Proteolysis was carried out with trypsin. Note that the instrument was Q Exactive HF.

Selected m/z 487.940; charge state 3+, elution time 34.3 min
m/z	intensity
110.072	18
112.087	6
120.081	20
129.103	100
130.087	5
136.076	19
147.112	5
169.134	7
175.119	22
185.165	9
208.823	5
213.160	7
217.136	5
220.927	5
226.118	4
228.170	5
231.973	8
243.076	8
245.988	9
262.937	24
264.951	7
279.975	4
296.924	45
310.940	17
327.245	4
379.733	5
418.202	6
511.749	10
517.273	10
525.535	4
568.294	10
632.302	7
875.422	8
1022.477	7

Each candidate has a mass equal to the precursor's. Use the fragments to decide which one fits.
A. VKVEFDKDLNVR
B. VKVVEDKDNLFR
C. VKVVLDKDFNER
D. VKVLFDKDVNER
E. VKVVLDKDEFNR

Candidate D: VKVLFDKDVNER.

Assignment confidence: 99%
Peak labels: 112.087 -> imm R-NH3, 120.081 -> imm F, 175.119 -> y1+, 228.170 -> b2+, 327.245 -> b3+, 418.202 -> y3+, 511.749 -> y8++, 517.273 -> y4+, 568.294 -> y9++, 632.302 -> y5+, 875.422 -> y7+, 1022.477 -> y8+